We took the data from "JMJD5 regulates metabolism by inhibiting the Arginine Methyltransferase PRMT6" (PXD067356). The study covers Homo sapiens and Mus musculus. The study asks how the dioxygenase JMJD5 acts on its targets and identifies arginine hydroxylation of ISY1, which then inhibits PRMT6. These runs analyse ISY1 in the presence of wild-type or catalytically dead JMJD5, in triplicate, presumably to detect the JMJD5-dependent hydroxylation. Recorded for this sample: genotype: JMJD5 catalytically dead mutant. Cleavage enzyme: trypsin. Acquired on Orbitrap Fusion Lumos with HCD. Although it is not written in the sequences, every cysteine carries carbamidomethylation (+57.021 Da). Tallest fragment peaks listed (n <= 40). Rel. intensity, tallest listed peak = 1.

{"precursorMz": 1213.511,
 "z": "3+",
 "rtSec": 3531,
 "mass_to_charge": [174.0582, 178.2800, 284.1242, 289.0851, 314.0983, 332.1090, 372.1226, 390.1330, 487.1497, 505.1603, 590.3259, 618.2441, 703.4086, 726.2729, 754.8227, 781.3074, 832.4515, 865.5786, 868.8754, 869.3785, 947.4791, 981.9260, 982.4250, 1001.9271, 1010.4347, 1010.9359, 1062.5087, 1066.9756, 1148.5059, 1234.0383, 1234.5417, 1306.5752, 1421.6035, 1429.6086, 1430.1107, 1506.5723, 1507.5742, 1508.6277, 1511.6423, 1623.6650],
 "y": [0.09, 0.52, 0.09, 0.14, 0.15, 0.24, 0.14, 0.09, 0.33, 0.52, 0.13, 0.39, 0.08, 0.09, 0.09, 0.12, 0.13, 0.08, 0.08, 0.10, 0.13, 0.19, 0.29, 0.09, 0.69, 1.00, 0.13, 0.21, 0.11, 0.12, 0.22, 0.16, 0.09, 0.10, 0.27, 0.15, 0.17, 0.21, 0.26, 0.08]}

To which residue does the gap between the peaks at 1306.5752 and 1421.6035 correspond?
The peaks are 115.0283 apart, matching aspartate (D) with residue mass 115.0269.

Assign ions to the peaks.
b1 174.0582
internal GPE 284.1242
b2 289.0851
internal DTD-H2O 314.0983
internal DTD 332.1090
b3-H2O 372.1226
b3 390.1330
b4-H2O 487.1497
b4 505.1603
y5 590.3259
b5 618.2441
y6 703.4086
y13++ 754.8227
b6 781.3074
y7 832.4515
y15++ 868.8754
y15++ 13C 869.3785
y8 947.4791
y17++ 981.9260
y17++ 13C 982.4250
y18-NH3++ 1001.9271
y18++ 1010.4347
y18++ 13C 1010.9359
y9 1062.5087
y19++ 1066.9756
y20++ 1148.5059
y22++ 1234.0383
y22++ 13C 1234.5417
y11 1306.5752
y12 1421.6035
y25++ 1429.6086
y25++ 13C 1430.1107
b12 1506.5723
b12 13C 1507.5742
y13 1508.6277
y14 1623.6650

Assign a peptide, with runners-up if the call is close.
[Acetyl]-MDTDLYDEFGNYIGPELDSDEDDDELGRETK [near certain]

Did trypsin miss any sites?
No cut occurred after R28, so the count is 1.

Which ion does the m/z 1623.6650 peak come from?
m/z 1623.6650: y14, the last 14 residues (DSDEDDDELGRETK), charge 1+.